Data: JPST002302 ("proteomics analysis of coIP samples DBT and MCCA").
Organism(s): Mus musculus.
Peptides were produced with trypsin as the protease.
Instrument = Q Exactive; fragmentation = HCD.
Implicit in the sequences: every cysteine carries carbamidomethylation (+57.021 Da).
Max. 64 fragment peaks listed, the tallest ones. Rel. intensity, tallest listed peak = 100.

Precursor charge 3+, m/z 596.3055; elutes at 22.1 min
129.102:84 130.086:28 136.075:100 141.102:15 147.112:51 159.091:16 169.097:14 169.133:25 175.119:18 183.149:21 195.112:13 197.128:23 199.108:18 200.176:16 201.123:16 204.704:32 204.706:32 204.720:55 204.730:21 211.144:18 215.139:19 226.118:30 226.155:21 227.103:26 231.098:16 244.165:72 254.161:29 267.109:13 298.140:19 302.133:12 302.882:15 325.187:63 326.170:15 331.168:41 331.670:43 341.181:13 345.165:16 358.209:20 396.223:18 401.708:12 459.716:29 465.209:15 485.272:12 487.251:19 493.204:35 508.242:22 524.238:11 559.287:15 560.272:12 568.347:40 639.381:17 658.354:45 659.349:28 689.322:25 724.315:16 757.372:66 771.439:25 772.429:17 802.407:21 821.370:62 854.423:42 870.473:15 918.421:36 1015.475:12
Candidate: APQVYVLPPPAEEM(ox)TK with an M+1 precursor (0.90)
Bond coverage: 10 of 15
Neutral mass: 1785.895 Da (M+1 peak)
Identified fragments:
| m/z | ion |
|---|---|
| 129.102 | y1-H2O |
| 130.086 | y1-NH3 |
| 136.075 | imm. Y |
| 141.102 | a2 |
| 147.112 | y1 |
| 169.097 | b2 |
| 298.140 | int PAE |
| 325.187 | int PQV |
| 396.223 | b4 |
| 459.716 | y8^2 |
| 508.242 | y9^2 |
| 524.238 | y4 |
| 559.287 | b5 |
| 658.354 | b6 |
| 724.315 | y6 |
| 757.372 | y7-CH4SO |
| 771.439 | b7 |
| 821.370 | y7 |
| 854.423 | y8-CH4SO |
| 918.421 | y8 |
| 1015.475 | y9 |